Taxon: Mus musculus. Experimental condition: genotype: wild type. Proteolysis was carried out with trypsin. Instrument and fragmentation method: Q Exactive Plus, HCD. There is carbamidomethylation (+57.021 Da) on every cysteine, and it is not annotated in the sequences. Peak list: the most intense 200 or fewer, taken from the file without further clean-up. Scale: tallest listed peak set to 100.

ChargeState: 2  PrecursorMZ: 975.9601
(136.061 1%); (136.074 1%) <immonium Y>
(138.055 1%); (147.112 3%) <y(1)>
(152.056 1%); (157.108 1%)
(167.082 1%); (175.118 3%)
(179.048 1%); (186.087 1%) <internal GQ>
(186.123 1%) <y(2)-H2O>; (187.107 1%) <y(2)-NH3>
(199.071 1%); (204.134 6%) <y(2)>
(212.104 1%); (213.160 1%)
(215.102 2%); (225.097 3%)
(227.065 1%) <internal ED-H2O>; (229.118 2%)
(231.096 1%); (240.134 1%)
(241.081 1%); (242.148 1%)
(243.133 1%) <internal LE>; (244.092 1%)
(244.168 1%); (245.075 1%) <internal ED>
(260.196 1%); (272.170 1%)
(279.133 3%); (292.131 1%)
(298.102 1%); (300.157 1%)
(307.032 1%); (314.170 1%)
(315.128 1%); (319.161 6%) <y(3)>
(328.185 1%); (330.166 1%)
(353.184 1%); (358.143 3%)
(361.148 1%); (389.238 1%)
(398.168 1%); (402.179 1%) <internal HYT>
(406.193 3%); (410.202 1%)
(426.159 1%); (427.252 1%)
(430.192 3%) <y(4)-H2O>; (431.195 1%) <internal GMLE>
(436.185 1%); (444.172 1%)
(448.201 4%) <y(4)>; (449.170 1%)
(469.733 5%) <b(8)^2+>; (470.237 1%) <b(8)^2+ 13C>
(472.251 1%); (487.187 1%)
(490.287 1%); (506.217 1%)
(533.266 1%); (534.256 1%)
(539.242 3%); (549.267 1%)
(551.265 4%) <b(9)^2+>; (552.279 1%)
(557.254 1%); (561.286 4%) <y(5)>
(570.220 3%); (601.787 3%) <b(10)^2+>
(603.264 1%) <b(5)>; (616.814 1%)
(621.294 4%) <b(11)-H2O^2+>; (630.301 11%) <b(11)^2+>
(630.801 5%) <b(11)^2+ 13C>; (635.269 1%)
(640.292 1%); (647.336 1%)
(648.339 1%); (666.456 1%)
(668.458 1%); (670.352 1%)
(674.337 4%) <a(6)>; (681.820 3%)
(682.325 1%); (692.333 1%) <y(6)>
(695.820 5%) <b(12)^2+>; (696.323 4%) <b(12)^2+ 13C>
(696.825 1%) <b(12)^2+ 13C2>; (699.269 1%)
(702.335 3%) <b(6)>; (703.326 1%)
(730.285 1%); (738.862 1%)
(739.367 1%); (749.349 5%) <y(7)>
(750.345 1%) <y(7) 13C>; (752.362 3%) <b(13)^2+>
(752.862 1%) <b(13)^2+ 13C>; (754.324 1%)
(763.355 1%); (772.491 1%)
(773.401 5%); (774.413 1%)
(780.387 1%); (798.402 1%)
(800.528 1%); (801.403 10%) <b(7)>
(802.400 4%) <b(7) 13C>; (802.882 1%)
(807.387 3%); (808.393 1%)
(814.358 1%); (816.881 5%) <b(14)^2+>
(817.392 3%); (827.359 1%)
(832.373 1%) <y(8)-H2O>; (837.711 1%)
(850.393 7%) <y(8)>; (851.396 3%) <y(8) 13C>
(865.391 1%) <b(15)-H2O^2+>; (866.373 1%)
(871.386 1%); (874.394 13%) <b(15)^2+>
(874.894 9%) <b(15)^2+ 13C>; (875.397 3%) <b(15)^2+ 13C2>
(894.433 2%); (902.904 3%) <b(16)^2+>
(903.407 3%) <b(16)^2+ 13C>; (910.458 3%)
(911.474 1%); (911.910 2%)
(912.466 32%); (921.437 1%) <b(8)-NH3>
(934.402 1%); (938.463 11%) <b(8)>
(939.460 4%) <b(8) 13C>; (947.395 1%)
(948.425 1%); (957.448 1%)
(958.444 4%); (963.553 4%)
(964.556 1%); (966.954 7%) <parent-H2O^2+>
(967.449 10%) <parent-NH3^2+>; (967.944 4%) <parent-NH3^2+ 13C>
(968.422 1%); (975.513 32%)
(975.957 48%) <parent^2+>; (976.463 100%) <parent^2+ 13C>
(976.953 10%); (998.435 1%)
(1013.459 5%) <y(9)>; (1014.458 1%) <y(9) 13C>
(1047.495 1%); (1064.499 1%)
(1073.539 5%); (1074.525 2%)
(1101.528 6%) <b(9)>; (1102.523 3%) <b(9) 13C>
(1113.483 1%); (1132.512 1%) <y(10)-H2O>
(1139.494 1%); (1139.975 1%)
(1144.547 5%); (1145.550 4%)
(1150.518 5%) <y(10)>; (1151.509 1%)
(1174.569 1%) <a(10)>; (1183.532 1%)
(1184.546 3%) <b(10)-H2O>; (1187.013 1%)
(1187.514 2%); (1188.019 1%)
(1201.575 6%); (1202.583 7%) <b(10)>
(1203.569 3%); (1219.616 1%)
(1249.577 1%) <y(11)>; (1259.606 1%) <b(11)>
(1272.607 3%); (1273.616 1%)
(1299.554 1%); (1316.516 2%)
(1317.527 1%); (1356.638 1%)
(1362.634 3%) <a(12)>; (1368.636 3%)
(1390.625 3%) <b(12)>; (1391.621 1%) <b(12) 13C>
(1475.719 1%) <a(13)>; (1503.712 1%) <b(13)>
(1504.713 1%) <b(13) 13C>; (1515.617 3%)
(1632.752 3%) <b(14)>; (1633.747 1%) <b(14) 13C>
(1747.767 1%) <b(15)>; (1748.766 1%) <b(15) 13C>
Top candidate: RGQTCVVHYTGMLEDGK 0.99
Modifications: only the fixed ones
Elemental formula: C81H131N25O27S2
Calculated mass: 1949.9088 Da
Precursor mass error: -1.6 ppm
Matched intensity: 61%
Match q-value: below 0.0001
Protein: Peptidyl-prolyl cis-trans isomerase FKBP1A (Fkbp1a, P26883)
Location: 19-35
Organism: Mus musculus
Residues whose order the peaks leave open: R1-C5